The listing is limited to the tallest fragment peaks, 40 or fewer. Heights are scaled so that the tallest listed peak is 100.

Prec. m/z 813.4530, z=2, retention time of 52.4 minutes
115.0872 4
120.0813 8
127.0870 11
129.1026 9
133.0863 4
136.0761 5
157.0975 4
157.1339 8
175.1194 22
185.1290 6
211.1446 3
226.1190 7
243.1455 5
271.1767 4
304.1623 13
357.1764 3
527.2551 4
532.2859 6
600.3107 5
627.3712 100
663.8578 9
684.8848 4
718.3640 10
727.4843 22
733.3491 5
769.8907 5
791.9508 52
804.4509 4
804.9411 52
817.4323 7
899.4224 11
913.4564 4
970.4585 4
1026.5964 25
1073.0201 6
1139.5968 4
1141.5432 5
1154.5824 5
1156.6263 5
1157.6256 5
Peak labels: 175.1194 (y1) | 727.4843 (y7) | 1026.5964 (y10) | 627.3712 (y12^2) | 684.8848 (y13^2) | 600.3107 (b5) | 899.4224 (b8) | 970.4585 (b9) | 1154.5824 (b11) | 271.1767 (y2-NH3) | 804.4509 (precursor-H2O^2) | 804.9411 (precursor-NH3^2) | 157.1339 (internal AI-CO) | 185.1290 (internal AI)
Hits: {"[Carbamyl]-TIDARPSDAIALALR": "80%", "another sequence or form": "20%"}

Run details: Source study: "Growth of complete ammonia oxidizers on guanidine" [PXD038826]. The sample material stems from Candidatus Nitrospira inopinata. Enzyme: trypsin. Fragmentation: HCD; instrument: Q Exactive HF.